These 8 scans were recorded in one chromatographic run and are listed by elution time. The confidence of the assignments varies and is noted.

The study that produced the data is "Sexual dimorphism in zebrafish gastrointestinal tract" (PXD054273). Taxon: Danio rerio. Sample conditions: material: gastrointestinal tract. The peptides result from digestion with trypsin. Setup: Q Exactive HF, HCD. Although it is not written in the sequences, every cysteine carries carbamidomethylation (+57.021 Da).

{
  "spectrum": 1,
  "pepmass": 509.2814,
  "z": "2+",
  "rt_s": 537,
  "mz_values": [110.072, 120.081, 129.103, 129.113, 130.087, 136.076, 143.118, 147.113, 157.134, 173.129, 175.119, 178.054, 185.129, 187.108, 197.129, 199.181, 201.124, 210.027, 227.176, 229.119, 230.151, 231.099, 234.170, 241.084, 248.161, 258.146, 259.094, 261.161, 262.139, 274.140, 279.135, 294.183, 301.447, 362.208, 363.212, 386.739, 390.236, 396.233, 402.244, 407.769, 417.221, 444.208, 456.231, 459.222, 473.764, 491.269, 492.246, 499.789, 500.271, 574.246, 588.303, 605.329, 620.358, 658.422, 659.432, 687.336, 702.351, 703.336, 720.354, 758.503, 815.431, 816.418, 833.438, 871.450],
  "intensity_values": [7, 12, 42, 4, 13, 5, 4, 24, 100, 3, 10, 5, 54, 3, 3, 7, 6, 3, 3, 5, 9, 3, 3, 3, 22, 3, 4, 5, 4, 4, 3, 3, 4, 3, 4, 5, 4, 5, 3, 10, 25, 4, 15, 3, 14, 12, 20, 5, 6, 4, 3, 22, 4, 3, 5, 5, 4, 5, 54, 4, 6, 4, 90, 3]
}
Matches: {"ALLDNTKDK": "98%"}
Annotated peaks: 147.113: y1; 262.139: y2; 390.236: y3; 605.329: y5; 720.354: y6; 833.438: y7; 417.221: y7(2+); 473.764: y8(2+); 185.129: b2; 871.450: b8; 129.103: y1-18; 130.087: y1-17; 588.303: y5-17; 815.431: y7-18; 816.418: y7-17; 157.134: a2; 199.181: int(LL-28); 201.124: int(LD-28); 227.176: int(LL); 229.119: int(LD); 230.151: int(TK); 444.208: int(LDNT); 459.222: int(DNTK)

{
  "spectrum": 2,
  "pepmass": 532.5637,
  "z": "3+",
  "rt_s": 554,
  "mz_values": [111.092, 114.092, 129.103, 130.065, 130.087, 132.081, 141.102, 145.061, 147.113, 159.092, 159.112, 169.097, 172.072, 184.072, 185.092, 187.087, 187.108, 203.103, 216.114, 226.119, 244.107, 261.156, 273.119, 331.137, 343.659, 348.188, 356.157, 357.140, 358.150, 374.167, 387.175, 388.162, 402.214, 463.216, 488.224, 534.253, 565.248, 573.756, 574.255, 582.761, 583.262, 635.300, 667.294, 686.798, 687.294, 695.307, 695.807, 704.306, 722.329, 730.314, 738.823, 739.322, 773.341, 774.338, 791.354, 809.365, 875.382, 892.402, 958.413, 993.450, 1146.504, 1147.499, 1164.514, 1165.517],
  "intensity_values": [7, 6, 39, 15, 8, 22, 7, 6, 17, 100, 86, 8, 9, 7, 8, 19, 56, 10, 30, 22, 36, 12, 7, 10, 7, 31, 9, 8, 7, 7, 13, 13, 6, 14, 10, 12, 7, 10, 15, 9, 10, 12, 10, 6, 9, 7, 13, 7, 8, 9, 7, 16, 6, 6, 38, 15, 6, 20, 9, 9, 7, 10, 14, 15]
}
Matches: no reliable match

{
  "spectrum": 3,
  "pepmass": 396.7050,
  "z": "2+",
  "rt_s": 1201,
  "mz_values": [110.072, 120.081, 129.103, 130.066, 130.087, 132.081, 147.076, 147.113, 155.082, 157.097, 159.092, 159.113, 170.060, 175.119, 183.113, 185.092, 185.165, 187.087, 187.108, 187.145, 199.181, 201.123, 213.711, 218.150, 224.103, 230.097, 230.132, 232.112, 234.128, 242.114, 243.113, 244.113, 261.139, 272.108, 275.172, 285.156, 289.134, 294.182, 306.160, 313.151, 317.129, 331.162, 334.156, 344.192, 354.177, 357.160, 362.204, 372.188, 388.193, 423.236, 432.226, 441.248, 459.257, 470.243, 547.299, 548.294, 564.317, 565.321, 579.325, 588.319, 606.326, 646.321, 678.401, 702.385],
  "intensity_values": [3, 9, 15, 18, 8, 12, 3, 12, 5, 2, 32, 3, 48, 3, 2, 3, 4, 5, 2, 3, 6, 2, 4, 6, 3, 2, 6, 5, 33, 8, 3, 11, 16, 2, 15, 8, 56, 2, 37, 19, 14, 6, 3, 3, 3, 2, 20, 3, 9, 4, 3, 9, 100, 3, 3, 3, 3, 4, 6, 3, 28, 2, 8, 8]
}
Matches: no peptide assigned

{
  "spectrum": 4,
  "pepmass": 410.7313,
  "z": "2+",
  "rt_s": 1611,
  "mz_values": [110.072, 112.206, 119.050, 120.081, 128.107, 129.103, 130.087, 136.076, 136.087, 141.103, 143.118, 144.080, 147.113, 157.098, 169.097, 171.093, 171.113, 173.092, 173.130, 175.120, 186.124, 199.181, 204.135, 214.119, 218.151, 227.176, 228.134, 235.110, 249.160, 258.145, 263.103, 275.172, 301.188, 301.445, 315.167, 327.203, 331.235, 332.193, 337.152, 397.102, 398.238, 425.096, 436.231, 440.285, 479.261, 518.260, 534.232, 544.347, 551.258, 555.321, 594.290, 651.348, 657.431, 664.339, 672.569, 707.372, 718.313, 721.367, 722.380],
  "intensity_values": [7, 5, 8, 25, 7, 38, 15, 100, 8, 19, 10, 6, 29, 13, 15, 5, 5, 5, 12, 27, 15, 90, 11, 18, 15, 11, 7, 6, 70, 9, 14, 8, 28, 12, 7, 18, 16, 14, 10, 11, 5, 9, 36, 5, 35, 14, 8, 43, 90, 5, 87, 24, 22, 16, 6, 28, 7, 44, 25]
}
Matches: {"LIDFGQK": "98%"}
Annotated peaks: 147.113: y1; 275.172: y2; 332.193: y3; 479.261: y4; 594.290: y5; 707.372: y6; 227.176: b2; 129.103: y1-18; 130.087: y1-17; 258.145: y2-17; 315.167: y3-17; 199.181: a2; 120.081: immonium F

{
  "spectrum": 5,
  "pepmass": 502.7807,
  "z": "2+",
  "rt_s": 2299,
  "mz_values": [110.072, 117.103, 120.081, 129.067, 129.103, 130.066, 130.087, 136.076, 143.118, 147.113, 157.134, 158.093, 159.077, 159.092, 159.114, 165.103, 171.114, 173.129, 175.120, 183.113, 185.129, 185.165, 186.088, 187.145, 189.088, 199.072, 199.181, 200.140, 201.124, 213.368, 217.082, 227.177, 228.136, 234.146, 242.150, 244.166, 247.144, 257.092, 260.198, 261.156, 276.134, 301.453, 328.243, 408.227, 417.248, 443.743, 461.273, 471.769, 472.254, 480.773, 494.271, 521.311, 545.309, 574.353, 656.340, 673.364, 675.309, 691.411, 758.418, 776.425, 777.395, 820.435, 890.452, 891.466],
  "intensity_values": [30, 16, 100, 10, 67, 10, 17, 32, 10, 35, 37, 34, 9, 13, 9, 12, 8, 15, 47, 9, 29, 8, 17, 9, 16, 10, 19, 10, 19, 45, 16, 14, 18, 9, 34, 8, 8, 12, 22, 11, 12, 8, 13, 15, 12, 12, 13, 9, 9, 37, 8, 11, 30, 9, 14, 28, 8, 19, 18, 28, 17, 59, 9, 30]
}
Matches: {"LAFQQLER": "95%"}
Annotated peaks: 175.120: y1; 417.248: y3; 545.309: y4; 673.364: y5; 820.435: y6; 891.466: y7; 185.129: b2; 158.093: y1-17; 656.340: y5-17; 157.134: a2; 494.271: prec-17(2+); 120.081: immonium F

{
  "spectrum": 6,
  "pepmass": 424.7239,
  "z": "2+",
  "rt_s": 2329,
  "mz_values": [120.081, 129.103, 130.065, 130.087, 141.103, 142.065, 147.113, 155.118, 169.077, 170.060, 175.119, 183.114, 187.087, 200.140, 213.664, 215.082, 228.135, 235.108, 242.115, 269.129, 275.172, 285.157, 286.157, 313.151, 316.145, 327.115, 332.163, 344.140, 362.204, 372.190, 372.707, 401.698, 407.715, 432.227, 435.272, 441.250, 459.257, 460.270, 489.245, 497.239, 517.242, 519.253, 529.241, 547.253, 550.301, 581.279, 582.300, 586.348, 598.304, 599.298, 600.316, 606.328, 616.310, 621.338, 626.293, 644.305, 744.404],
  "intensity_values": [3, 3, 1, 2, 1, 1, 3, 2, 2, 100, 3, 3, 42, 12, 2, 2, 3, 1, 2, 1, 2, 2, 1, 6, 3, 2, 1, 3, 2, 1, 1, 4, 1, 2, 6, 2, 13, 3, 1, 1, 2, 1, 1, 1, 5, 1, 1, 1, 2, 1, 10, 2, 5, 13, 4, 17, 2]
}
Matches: unidentified

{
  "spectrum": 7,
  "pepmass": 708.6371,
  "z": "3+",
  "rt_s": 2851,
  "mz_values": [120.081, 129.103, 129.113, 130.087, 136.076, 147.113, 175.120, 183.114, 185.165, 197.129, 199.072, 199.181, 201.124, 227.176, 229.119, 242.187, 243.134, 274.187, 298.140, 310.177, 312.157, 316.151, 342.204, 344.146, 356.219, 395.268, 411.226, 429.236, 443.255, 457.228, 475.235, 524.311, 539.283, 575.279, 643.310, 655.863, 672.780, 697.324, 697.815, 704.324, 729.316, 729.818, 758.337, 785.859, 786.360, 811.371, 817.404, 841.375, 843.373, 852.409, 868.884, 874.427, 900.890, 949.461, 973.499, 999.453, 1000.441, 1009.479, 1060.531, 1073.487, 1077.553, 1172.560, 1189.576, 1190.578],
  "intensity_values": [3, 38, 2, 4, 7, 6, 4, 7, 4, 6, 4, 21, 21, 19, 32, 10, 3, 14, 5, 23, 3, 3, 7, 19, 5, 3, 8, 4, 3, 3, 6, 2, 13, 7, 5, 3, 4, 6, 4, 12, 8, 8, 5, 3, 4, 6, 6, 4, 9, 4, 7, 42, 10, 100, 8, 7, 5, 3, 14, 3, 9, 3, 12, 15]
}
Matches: no confident match
Several fragments fit a peptide of similar m/z: ILESVGIEADDVR, charge 2, m/z 708.37; its peaks: 175.120: y1; 227.176: b2; 274.187: y2; 356.219: b3; 575.279: y5; 704.324: y6; 817.404: y7; 874.427: y8; 973.499: y9; 1060.531: y10; 1189.576: y11

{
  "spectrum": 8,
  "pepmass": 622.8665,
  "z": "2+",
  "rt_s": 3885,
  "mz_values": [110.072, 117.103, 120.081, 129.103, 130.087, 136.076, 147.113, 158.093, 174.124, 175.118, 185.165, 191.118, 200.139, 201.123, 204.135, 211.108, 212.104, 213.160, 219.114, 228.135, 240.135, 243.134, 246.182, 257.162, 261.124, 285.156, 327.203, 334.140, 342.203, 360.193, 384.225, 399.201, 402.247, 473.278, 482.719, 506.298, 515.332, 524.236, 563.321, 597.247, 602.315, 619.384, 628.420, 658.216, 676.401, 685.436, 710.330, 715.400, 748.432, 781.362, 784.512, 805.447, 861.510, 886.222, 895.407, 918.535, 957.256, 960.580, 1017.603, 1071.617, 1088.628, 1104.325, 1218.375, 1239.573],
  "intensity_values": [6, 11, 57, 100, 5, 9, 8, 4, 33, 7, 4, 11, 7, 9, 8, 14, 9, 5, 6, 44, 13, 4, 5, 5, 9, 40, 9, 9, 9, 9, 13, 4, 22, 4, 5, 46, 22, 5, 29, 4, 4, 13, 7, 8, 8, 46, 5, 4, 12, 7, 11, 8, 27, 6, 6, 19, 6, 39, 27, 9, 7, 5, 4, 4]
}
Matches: {"AVGELVGLM[Oxidation]VLK": "35%"}
Annotated peaks: 147.113: y1; 506.298: y4; 619.384: y5; 676.401: y6; 1017.603: y9; 228.135: b3; 129.103: y1-18; 130.087: y1-17; 200.139: a3